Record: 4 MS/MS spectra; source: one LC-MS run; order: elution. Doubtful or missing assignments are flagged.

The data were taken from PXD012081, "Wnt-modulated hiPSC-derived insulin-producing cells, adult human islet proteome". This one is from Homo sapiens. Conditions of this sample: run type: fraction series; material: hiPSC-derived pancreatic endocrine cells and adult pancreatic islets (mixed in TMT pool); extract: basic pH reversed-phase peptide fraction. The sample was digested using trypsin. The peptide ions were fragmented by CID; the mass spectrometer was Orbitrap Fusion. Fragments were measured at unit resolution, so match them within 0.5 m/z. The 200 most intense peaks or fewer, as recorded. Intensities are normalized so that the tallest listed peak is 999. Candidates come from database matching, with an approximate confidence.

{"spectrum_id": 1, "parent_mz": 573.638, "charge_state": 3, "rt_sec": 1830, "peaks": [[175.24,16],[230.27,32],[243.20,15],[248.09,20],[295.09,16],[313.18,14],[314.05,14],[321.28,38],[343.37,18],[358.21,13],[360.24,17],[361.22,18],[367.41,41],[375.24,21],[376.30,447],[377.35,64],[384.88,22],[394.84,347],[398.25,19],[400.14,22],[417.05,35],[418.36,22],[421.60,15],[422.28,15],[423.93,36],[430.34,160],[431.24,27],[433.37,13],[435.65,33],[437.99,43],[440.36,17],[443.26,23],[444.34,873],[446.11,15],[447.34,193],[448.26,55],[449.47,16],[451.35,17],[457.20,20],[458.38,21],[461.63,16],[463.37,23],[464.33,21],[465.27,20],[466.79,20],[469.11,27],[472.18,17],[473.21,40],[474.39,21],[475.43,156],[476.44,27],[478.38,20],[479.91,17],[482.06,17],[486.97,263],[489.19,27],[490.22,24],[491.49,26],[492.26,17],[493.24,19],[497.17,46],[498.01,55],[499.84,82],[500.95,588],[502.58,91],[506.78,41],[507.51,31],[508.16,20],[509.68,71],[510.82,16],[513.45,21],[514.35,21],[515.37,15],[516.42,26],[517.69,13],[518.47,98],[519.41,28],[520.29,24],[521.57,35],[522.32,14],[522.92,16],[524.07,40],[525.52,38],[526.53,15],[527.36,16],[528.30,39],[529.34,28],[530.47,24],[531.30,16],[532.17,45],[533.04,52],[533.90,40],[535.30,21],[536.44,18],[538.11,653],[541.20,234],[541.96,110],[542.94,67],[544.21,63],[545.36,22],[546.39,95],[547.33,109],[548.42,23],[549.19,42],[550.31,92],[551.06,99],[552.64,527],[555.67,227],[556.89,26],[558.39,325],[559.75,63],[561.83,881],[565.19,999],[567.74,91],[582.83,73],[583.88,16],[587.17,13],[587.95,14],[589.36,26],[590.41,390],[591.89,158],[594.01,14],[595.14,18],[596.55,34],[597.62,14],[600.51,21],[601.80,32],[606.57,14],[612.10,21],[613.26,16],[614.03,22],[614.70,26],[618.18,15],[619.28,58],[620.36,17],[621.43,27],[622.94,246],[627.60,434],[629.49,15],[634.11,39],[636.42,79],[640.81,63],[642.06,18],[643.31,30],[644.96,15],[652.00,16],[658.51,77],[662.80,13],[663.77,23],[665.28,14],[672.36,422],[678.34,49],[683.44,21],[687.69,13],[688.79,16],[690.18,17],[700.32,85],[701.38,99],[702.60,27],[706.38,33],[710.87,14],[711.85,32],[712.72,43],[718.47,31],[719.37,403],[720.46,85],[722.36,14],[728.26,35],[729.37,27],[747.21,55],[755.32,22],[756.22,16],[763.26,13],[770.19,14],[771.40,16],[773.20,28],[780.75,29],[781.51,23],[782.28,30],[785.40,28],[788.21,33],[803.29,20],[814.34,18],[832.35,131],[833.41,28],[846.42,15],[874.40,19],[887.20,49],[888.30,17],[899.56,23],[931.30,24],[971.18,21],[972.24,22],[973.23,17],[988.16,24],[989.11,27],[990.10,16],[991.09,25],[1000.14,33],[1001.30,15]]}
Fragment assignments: 376.30 y1 +K[TMT6plex]; 475.43 y2 +V; 590.41 y3 +N[Deamidated]; 719.37 y4 +E; 832.35 y5 +L; 394.84 b4²⁺; 444.34 b5²⁺ +V; 500.95 b6²⁺ +L; 565.19 b7²⁺ +E; 622.94 b8²⁺ +N[Deamidated]; 672.36 b9²⁺ +V; 701.38 y4-H2O; 567.74 precursor-H2O³⁺; 377.35 y1 iso1; 476.44 y2 iso1; 720.46 y4 iso1; 833.41 y5 iso1
Top candidate: [TMT6plex]-HC[Carbamidomethyl]NM[Oxidation]VLEN[Deamidated]VK[TMT6plex] [very high, 99%]
Measured neutral mass: 1717.892 Da; Order not shown by the fragments: H1-M4

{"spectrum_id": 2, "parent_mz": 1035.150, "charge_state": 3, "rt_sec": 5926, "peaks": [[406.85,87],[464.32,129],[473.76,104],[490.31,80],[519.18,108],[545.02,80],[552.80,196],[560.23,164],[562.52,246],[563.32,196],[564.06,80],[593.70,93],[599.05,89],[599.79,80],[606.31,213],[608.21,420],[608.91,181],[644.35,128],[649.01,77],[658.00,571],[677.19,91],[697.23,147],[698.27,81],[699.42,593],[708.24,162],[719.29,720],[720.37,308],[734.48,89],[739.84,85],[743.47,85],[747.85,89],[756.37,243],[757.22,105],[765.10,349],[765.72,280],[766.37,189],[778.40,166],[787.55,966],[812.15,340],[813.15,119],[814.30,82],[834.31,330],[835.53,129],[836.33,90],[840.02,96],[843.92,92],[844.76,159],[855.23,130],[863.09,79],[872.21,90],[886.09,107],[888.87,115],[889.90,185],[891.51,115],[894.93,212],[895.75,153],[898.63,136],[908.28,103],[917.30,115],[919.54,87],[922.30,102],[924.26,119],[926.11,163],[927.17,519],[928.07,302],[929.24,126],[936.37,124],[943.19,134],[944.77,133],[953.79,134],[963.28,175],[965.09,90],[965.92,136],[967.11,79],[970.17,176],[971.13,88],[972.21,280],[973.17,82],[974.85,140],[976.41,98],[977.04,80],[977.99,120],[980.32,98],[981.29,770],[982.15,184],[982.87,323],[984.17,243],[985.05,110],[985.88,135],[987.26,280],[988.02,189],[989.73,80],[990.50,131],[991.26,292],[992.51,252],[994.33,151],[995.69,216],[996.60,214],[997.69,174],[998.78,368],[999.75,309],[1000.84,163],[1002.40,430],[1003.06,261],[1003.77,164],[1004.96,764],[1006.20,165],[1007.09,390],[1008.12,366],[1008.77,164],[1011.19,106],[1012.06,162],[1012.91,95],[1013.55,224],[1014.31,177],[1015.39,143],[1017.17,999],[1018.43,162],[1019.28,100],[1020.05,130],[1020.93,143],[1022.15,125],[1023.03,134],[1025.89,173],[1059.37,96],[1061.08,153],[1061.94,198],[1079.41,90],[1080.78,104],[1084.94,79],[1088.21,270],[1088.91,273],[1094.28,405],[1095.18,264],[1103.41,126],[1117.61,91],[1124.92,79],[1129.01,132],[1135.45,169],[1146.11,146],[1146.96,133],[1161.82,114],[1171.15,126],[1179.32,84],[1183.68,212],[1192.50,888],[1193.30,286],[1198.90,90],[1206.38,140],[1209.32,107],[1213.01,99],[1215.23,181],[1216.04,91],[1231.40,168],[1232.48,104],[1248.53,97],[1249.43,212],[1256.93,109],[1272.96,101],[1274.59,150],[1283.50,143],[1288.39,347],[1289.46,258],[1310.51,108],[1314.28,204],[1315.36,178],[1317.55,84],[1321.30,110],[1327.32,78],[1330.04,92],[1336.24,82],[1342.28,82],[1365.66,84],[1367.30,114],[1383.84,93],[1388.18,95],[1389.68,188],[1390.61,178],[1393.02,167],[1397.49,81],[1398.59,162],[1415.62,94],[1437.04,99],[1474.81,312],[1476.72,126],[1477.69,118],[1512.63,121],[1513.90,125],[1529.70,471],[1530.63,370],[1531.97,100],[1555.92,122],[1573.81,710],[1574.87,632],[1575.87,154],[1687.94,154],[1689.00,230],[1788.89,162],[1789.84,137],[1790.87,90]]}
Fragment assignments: 519.18 y5; 719.29 y7 +LS; 834.31 y8 +D; 981.29 y9 +F; 1094.28 y10 +L; 1231.40 y11 +H; 1288.39 y12 +G; 1573.81 y15 +PST; 787.55 y15²⁺; 894.93 y17²⁺ +TN; 1146.11 y21²⁺; 560.23 b3 +[TMT6plex]-SNE; 697.23 b4 +H; 812.15 b5 +D; 927.17 b6 +D; 1215.23 b8 +C[Carbamidomethyl]Q; 608.21 b8²⁺; 1314.28 b9 +V; 658.00 b9²⁺; 1529.70 b11 +TN; 765.10 b11²⁺; 936.37 b15²⁺; 1004.96 b16²⁺ +H; 1192.50 b19²⁺ +LFD; 698.27 b4 iso1; 720.37 y7 iso1; 813.15 b5 iso1; 928.07 b6 iso1; 982.15 y9 iso1; 1095.18 y10 iso1; 1216.04 b8 iso1; 1232.48 y11 iso1; 1289.46 y12 iso1; 1315.36 b9 iso1; 1530.63 b11 iso1; 1574.87 y15 iso1
Top candidate: [TMT6plex]-SNEHDDC[Carbamidomethyl]QVTNPSTGHLFDLSSLSGR picked at isotope +1 [moderate, 80%] / [TMT6plex]-SNEHDDC[Carbamidomethyl]QVTN[Deamidated]PSTGHLFDLSSLSGR [very low, 15%]
The extra dalton could be deamidation or an isotope peak.
Measured neutral mass: 3102.428 Da (M+1 peak)

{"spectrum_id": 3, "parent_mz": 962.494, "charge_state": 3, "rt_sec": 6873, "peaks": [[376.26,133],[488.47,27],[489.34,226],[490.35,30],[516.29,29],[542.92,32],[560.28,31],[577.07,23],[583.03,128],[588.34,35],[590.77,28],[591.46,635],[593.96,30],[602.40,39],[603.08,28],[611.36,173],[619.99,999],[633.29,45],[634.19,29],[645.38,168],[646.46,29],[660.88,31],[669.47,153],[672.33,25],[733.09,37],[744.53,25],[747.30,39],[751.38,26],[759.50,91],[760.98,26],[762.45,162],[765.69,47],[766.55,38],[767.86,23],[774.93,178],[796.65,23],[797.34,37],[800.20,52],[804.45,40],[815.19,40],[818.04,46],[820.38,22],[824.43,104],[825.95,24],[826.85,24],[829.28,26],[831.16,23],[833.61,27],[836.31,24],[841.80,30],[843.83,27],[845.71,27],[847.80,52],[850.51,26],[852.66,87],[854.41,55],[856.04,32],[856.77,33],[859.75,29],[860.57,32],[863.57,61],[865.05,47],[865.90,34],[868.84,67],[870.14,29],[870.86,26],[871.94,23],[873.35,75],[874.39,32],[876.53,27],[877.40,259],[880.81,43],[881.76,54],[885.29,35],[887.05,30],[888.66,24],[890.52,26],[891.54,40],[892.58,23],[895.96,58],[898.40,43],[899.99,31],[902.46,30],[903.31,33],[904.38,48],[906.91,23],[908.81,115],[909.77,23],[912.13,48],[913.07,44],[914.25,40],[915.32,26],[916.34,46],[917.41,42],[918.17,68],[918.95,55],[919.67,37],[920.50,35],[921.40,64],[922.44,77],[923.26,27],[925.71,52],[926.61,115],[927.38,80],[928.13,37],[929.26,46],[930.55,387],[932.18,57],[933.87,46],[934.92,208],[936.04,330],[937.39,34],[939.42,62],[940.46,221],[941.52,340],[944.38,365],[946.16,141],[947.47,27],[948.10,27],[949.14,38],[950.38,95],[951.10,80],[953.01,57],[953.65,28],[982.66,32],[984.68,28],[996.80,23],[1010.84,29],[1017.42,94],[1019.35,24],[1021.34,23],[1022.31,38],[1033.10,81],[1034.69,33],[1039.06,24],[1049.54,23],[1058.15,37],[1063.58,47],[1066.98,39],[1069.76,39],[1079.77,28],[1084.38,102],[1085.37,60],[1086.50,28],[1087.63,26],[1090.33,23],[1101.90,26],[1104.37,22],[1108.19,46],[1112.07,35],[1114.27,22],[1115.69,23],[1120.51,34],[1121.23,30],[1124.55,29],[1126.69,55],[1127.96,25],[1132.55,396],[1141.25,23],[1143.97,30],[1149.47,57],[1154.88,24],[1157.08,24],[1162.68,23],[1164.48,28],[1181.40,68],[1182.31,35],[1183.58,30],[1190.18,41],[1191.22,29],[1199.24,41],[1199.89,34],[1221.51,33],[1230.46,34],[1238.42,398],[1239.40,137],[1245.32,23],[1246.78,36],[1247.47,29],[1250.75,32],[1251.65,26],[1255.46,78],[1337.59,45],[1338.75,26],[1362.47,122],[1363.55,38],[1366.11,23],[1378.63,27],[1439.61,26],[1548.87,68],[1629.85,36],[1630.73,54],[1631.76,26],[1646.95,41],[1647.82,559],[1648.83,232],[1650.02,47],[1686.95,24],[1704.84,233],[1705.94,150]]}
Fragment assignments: 376.26 y1 +K[TMT6plex]; 489.34 y2 +I; 588.34 y3 +V; 645.38 y4 +G; 759.50 y5 +N; 1084.38 y8 +PNN; 591.46 y9²⁺ +P; 1238.42 y10 +G; 619.99 y10²⁺; 669.47 y11²⁺ +V; 762.45 y12²⁺ +W; 877.40 y14²⁺ +N[Deamidated]D; 633.29 b3 +[TMT6plex]-QFQ; 747.30 b4 +N; 804.45 b5 +G; 1132.55 b8 +NDV; 1362.47 b10 +N[Deamidated]D; 774.93 b11²⁺ +W; 1647.82 b12 +V; 824.43 b12²⁺; 1704.84 b13 +G; 852.66 b13²⁺; 950.38 b15²⁺ +PP; 490.35 y2 iso1; 646.46 y4 iso1; 1085.37 y8 iso1; 1239.40 y10 iso1; 1363.55 b10 iso1; 1648.83 b12 iso1; 1705.94 b13 iso1
Top candidate: [TMT6plex]-QFQNGNDVN[Deamidated]DWVGPPNNNGVIK[TMT6plex] [moderate, 80%] / [TMT6plex]-QFQNGN[Deamidated]DVNDWVGPPNNNGVIK[TMT6plex] [very low, 10%] / [TMT6plex]-QFQN[Deamidated]GNDVNDWVGPPNNNGVIK[TMT6plex] [very low, 5%]
Same sequence; the site is what is uncertain.
Measured neutral mass: 2884.460 Da

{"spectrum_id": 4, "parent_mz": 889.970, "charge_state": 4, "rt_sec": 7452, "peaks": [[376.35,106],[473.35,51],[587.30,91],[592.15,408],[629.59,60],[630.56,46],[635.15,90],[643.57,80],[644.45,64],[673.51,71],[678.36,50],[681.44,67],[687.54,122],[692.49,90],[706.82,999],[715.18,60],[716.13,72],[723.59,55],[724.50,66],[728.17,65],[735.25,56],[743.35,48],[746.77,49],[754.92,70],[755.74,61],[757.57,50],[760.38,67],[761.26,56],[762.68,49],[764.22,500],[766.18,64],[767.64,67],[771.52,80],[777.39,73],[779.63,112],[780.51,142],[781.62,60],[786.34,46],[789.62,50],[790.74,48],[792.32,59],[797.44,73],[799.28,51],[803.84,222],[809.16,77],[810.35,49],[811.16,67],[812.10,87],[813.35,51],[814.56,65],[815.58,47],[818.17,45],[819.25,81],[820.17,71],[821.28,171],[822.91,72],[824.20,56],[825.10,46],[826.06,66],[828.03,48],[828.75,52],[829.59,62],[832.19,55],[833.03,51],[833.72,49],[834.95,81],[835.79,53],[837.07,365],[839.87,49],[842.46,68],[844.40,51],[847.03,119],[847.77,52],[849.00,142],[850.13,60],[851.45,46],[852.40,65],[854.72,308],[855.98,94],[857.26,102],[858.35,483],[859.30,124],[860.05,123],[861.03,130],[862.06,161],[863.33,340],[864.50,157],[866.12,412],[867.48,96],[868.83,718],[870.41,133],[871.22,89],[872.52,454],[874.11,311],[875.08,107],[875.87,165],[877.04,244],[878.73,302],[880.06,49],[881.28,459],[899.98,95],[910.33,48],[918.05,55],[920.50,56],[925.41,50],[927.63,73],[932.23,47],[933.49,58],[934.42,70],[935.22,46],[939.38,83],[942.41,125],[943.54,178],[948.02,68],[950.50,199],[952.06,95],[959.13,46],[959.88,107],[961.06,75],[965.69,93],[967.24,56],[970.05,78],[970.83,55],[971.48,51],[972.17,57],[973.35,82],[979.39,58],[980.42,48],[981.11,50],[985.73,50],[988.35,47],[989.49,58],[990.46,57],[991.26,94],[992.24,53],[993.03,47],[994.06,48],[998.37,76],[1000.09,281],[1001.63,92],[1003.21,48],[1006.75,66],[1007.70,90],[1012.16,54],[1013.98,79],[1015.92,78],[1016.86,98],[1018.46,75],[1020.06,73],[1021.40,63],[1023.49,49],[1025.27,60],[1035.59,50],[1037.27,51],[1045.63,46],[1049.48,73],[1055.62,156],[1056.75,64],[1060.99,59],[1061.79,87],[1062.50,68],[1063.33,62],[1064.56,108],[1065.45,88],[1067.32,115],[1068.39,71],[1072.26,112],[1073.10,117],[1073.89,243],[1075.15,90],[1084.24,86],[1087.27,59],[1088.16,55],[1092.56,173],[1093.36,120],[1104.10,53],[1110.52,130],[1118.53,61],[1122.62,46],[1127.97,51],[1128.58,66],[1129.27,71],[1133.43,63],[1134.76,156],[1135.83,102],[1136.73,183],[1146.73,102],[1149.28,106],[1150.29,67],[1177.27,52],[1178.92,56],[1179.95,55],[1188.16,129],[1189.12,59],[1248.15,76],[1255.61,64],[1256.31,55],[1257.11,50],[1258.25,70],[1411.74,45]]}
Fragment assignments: 376.35 y1 +K[TMT6plex]; 587.30 y3 +PN; 592.15 y8²⁺; 1411.74 y11 +GGD; 764.22 y12²⁺ +N[Deamidated]; 1000.09 y17²⁺; 1092.56 y19²⁺ +GQ; 760.38 b5; 1062.50 b9; 687.54 b12²⁺ +SHS; 837.07 b15²⁺ +GQN; 1073.89 b20²⁺; 1188.16 b23²⁺ +GGD; 1064.56 y18²⁺ or b20-H2O²⁺
Top candidate: [TMT6plex]-IGVFNTSGGSHSGQNSGTLN[Deamidated]GGDVINLRPNK[TMT6plex] [low, 50%] / [TMT6plex]-IGVFNTSGGSHSGQN[Deamidated]SGTLNGGDVINLRPNK[TMT6plex] [very low, 35%] / something else [very low, 15%]
Same sequence; the site is what is uncertain.
Measured neutral mass: 3555.851 Da